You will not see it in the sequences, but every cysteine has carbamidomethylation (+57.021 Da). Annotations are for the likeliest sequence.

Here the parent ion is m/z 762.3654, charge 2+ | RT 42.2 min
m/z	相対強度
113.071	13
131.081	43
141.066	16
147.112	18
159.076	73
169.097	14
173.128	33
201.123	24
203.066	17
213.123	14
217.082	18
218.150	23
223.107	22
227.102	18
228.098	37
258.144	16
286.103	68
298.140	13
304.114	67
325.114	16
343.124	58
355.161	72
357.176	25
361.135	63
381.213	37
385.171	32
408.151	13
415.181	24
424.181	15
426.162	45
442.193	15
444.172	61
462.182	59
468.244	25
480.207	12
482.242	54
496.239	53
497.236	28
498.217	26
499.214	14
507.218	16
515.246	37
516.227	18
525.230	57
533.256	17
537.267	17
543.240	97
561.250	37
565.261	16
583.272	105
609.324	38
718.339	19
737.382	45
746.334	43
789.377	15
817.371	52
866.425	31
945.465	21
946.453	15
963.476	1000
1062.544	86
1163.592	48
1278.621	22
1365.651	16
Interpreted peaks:
* 147.112 = y1
* 218.150 = y2
* 381.213 = y3
* 496.239 = y4
* 609.324 = y5
* 737.382 = y6
* 866.425 = y7
* 963.476 = y8
* 482.242 = y8^2
* 1062.544 = y9
* 1163.592 = y10
* 1278.621 = y11
* 1365.651 = y12
* 159.076 = b2
* 361.135 = b4
* 462.182 = b5
* 561.250 = b6
* 201.123 = y2-NH3
* 945.465 = y8-H2O
* 946.453 = y8-NH3
* 141.066 = b2-H2O
* 228.098 = b3-H2O
* 343.124 = b4-H2O
* 444.172 = b5-H2O
* 543.240 = b6-H2O
* 131.081 = a2
* 533.256 = a6
* 203.066 = int. SD
* 217.082 = int. DT
* 227.102 = int. PE
* 286.103 = int. TSD-H2O
* 304.114 = int. TSD
* 355.161 = int. PEQ
* 357.176 = int. QLD
* 468.244 = int. PEQL
* 583.272 = int. PEQLD
* 746.334 = int. PEQLDY
Best match: GTSDTVPEQLDYAK, 0.99
Chemical formula: C65H102N16O26; Intensity explained: 81%; Stretches of unproven order: G1-T2

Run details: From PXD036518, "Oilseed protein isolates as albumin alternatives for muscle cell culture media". Recorded for this sample: organism: Brassica napus; material: rapeseed protein isolate; extract: alkaline extraction, acid precipitation, soluble at pH 7.2, ultrafiltration 3 kDa. Peptides were produced with trypsin as the protease. How were the spectra acquired? On Orbitrap Exploris 480, using HCD.